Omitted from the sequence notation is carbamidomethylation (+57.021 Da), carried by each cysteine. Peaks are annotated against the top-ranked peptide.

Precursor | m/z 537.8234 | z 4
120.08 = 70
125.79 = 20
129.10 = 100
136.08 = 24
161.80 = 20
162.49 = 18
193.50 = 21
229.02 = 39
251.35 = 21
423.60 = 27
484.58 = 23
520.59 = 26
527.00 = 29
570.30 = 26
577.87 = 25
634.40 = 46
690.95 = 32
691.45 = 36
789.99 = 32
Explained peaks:
* 527.00 = y13+++
* 570.30 = b5+
* 577.87 = y9++
* 634.40 = y10++
* 690.95 = y11++
* 691.45 = y11++ isotope
* 789.99 = y13++
Putative peptide: KAQQNPTLLAELRLLRQR (weak)
Observed mass: 2147.264 Da

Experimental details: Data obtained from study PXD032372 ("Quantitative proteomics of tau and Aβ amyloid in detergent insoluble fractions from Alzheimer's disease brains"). Origin (species): Homo sapiens. Sample conditions: material: frontal cortex; clinical group: Alzheimer's disease. Digested with Lys-N. The spectra come from Orbitrap Eclipse, and fragmentation was by HCD.